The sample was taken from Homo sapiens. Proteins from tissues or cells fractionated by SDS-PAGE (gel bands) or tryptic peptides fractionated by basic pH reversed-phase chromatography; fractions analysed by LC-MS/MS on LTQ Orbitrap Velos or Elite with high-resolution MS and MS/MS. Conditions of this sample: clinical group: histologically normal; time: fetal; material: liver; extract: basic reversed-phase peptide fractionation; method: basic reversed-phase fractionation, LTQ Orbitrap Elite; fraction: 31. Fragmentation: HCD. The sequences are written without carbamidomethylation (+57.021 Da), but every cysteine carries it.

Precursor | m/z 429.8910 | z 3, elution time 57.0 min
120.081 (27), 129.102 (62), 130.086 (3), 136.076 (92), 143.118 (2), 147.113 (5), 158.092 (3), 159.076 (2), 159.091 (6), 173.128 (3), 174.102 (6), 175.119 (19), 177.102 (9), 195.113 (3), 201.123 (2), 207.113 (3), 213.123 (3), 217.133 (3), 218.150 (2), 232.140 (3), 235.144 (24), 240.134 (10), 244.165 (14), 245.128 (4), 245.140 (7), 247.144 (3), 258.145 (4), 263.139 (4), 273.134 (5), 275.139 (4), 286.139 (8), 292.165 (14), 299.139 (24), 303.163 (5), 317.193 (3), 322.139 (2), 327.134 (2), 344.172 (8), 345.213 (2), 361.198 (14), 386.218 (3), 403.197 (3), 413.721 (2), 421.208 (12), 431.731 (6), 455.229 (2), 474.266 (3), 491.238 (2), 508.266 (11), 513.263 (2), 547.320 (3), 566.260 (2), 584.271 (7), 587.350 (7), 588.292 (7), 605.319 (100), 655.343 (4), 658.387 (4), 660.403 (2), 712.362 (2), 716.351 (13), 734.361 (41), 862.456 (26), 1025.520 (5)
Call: VYYKEPFWR
Est. probability: 0.99
Mods: none | Elemental formula: C65H86N14O14 | Protein's organism: Homo sapiens | Measured neutral mass: 1286.651 Da | Residues the ladder does not order: V1-Y2
Explained peaks: 120.081 [immonium F]; 136.076 [immonium Y]; 158.092 [y1-NH3]; 159.091 [immonium W]; 175.119 [y1]; 235.144 [a2]; 240.134 [internal-KE-H2O]; 245.128 [b2-H2O]; 258.145 [internal-KE]; 263.139 [b2]; 292.165 [internal-YK]; 299.139 [internal-YY-CO]; 303.163 [y4(2+)]; 327.134 [internal-YY]; 344.172 [y2-NH3]; 361.198 [y2]; 403.197 [internal-YKE-H2O]; 421.208 [internal-YKE]; 431.731 [y6(2+)]; 455.229 [b7-H2O(2+)]; 491.238 [y3-NH3]; 508.266 [y3]; 513.263 [y7(2+)]; 584.271 [internal-YYKE]; 588.292 [y4-NH3]; 605.319 [y4]; 716.351 [y5-H2O]; 734.361 [y5]; 862.456 [y6]; 1025.520 [y7]